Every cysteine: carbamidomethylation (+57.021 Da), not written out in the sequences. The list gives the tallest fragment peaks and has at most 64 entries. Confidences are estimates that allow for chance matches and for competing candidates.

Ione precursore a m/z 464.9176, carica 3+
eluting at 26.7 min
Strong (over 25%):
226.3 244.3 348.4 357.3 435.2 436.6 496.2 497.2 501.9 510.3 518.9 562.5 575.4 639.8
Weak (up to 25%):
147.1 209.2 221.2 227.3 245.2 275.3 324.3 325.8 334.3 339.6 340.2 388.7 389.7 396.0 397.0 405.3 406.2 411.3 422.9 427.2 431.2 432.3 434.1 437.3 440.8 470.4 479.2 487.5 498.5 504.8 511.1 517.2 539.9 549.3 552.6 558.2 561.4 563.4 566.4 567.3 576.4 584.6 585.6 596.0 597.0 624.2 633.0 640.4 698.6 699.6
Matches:
  KWHNENNLLPK (confident, 99%)
Modified residues: none
Error: -0.0 ppm
Cleavages seen: 7 of 10
Observed mass: 1391.731 Da
Identified fragments:
  147.1 y(1)
  244.3 y(2)
  357.3 y(3)
  470.4 y(4)
  698.6 y(6)
  539.9 y(9)++
  633.0 y(10)++
  348.4 b(5)++
  518.9 b(8)++
  575.4 b(9)++
  226.3 y(2)-H2O
  405.3 b(6)++ or y(7)-H2O++

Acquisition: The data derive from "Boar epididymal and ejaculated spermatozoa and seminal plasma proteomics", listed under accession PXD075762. The sample originates from Sus scrofa domesticus. Sample conditions: strain: Pietrain; material: epididymal spermatozoa; health: mature fertile; fraction: gel band 18; extract: SDS extraction, SDS-PAGE in-gel tryptic digest. Proteins were subjected to digestion with trypsin. Fragmentation was carried out by CID, with LTQ Orbitrap Velos as the instrument. Fragment tolerance: 0.5 m/z.